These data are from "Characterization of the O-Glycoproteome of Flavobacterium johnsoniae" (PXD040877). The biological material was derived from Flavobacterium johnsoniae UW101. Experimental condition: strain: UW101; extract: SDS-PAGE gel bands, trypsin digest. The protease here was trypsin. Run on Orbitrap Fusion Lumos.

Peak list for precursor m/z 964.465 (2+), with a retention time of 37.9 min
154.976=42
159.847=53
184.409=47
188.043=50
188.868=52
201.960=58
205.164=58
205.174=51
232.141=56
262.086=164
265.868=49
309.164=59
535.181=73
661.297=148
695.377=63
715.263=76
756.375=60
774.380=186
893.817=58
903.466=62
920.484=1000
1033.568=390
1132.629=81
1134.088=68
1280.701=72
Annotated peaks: {"y6": 695.377, "y9 +PGA": 920.484, "y10 +L": 1033.568, "y11 +V": 1132.629, "b2 +NM[+15.9949]": 262.086, "b5 +SDA": 535.181}
Suggested sequence: NM[+15.9949]SDANFVLPGAGSYQIK [probable]
Modified residues: oxidation on M2 | Elemental formula: C84H130N22O28S | Theoretical neutral mass: 1926.9146 Da | Intensity explained: 58% | Measured neutral mass: 1926.915 Da